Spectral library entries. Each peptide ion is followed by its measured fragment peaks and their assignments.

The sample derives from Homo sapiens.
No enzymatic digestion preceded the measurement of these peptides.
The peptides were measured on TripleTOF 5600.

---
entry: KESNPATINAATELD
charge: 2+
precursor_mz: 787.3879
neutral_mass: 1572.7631
mass_to_charge: [228.124,231.101,240.123,304.180,327.154,358.172,442.191,459.213,469.254,478.240,493.242,503.243,513.759,527.269,572.296,593.304,655.331,660.325,664.332,709.300,710.342,722.373,728.350,733.342,767.359,823.424,841.439,857.480,955.502,981.551,1026.528,1097.566,1115.572,1162.577,1180.611,1197.661,1198.585,1291.608,1327.666,1554.763]
i: [20.08,23.47,23.30,17.53,17.86,21.42,47.63,25.29,25.39,25.10,32.28,35.28,25.73,19.38,19.98,18.63,43.68,21.74,18.36,17.07,27.32,30.00,34.67,17.19,17.36,19.54,100.00,20.92,47.58,19.03,33.59,59.62,19.48,34.45,58.30,19.52,23.43,35.99,48.41,27.91]
annotation: [null,"internal-TE",null,null,null,"internal-NAAT","b4-NH3","b4",null,"b9++",null,null,"b10++",null,null,null,"b13-H2O++",null,"b13++",null,"b7-H2O",null,"b7","y7",null,"b8-H2O","b8",null,"b9",null,"b10","b11","y11",null,"b12-H2O",null,"b12",null,"b13",null]
P(correct): 99%